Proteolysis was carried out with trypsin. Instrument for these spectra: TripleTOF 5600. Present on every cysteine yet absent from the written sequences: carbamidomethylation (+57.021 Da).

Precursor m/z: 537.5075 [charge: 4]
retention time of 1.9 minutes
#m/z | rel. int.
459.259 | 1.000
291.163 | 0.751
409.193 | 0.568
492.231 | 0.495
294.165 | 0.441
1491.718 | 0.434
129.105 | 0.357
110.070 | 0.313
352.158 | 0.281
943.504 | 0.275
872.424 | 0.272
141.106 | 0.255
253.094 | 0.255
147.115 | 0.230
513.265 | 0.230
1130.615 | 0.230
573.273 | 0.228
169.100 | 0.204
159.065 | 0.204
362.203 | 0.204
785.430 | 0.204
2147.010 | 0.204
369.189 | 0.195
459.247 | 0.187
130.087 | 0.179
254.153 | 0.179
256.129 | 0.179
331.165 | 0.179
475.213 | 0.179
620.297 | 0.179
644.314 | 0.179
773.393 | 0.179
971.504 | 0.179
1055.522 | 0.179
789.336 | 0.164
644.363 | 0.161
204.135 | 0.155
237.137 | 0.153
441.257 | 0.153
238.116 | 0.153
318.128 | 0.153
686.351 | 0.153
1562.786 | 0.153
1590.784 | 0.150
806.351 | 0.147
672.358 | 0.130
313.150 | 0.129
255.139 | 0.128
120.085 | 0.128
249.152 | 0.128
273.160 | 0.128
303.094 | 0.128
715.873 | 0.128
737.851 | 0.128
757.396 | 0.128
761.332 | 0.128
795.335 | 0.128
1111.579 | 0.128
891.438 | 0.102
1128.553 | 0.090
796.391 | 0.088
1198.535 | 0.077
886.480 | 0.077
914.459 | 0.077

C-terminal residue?
Lysine, symbol K.

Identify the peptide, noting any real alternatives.
RHDT[Phospho]QGELPRDFGVPASGK
Confidence: almost certain, 99%

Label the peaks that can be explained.
ion	m/z
imm. H	110.070
y1-NH3+	130.087
y1+	147.115
y2+	204.135
int PAS-H2O	238.116
int HD	253.094
int PAS	256.129
y3-H2O+	273.160
y3+	291.163
b2+	294.165
int PASG	313.150
y4+	362.203
int PRD	369.189
b3+	409.193
y5+	459.259
b4-H3PO4+	492.231
b5-H3PO4+	620.297
b11-H3PO4++	644.314
b13++	795.335
b7-H3PO4+	806.351
y11+	1130.615
b13-H3PO4+	1491.718
b14-H3PO4+	1590.784
precursor+	2147.010

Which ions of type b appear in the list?
b2, b3 and b13.

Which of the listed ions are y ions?
y1, y2, y3, y4, y5 and y11.

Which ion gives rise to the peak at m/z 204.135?
m/z 204.135 represents y2+, namely the last 2 residues (GK), charge 1+.

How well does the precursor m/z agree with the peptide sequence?
Error in ppm: +2.4 (calculated m/z 537.5062).